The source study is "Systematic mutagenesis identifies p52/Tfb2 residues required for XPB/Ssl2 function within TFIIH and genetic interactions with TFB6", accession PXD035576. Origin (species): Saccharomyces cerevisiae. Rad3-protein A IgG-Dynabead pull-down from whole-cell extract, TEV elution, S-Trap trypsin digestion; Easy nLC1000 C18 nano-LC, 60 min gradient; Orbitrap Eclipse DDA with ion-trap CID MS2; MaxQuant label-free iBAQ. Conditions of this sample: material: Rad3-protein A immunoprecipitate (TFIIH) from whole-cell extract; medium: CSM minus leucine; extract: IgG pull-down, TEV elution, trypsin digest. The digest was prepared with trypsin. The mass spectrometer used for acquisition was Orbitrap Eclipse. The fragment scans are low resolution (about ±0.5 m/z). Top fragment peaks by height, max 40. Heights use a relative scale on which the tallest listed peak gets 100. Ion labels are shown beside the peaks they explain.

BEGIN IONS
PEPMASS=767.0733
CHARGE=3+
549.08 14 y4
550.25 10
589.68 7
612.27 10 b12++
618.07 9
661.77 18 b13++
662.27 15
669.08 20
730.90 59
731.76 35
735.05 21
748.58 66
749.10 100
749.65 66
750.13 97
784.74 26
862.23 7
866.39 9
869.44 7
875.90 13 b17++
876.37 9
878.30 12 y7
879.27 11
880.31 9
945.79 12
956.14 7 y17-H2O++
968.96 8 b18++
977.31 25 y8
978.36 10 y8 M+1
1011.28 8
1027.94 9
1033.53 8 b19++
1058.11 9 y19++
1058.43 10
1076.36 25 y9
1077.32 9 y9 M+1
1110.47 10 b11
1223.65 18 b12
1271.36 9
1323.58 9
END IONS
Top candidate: ALEGDLVAVELLVVDDVWESK (confidence 90%)
Modified residues: none
Theoretical neutral mass: 2298.1995 Da
Error: -0.6 ppm
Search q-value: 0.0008
From protein: Protein SSD1 (SSD1, P24276)
Measured neutral mass: 2298.198 Da
Order taken from the database: A1-L2, E3-L11, D15-V17, S20-K21